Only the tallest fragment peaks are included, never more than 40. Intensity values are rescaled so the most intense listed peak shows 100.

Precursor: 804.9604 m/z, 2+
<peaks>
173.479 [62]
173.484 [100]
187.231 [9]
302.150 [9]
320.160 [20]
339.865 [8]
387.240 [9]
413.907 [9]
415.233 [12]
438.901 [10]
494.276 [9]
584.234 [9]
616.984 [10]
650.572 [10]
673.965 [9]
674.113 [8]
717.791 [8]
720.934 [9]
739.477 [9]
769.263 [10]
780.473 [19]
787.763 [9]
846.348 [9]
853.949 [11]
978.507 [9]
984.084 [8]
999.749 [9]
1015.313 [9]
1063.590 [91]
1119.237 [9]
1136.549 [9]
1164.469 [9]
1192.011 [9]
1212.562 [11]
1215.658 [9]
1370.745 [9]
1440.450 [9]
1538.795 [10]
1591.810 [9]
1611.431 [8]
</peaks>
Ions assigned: {"y8": 780.473, "y11": 1063.590, "b3": 320.160, "b3-H2O": 302.150, "b4-H2O": 415.233}
Hits: {"AFTLIPADAPLPAVGR": "60%", "something unlisted": "40%"}

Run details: The sample derives from Chlamydomonas reinhardtii. Digest: trypsin. Setup: Orbitrap Fusion, HCD.